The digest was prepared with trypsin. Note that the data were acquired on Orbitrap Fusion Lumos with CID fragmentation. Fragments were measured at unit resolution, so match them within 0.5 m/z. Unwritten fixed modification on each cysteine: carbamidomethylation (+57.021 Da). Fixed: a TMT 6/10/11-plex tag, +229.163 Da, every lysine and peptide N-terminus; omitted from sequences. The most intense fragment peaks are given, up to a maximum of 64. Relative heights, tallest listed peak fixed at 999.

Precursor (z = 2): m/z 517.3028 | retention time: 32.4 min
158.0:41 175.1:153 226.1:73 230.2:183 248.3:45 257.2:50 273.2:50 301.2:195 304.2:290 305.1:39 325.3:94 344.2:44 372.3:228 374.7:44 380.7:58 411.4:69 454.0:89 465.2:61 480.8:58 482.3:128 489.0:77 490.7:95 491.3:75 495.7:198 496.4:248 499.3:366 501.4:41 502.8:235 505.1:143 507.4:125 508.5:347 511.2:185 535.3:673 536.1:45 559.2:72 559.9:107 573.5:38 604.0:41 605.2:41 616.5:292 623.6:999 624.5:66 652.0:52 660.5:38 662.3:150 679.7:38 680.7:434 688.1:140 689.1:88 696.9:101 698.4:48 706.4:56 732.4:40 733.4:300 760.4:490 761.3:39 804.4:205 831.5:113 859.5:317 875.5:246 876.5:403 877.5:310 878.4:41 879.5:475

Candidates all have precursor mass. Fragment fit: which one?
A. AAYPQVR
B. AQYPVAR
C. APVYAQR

The answer is A, AAYPQVR. Totals of matched b and y ions: 9 for A, 6 for B and 6 for C.

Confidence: 99%
Marked peaks:
b3 535.3
b5 760.4
y4 499.3
p-H2O++ 508.5
b6 859.5
y6 733.4
b2 372.3
b1 301.2
y1 175.1
y5 662.3
y4-NH3 482.3
a3 507.4
a6 831.5
y2-NH3 257.2
a1 273.2
b3 13C 536.1
a2 344.2
b5 13C 761.3